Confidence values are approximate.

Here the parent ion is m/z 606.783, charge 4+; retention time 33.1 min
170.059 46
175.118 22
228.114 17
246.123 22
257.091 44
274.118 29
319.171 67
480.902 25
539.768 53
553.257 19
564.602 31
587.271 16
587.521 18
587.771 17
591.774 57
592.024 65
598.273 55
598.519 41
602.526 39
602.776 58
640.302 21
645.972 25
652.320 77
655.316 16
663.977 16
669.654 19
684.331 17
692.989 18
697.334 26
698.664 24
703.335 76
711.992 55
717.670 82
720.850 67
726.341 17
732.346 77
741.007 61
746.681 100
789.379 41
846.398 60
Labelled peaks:
- y_1, 175.118
- y_3, 319.171
- y_12++, 652.320
- y_13++, 720.850
- y_13+++, 480.902
- y_14++, 789.379
- y_15++, 846.398
- y_15+++, 564.602
- y_17+++, 645.972
- y_18+++, 669.654
- y_19+++, 698.664
- y_20+++, 717.670
- y_21+++, 746.681
- b_2, 274.118
- a_2, 246.123
- precursor-NH3++++, 602.526
- precursor-NH3++++ iso1, 602.776
Plausible peptides:
  WSGSASR[Deamidated]NHHGSAQEQLRDGSR (70%)
  WSGSASRN[Deamidated]HHGSAQEQLRDGSR (15%)
  another sequence or form (15%)
Too few site-determining ions to place the modification firmly.
Protein: Filaggrin (FLG, P20930)

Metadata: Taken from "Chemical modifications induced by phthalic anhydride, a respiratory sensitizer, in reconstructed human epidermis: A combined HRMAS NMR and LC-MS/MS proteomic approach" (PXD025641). Organism: Homo sapiens. Sample details: material: reconstructed human epidermis. Protease for the digest: trypsin. What were the spectra measured on? Q Exactive HF.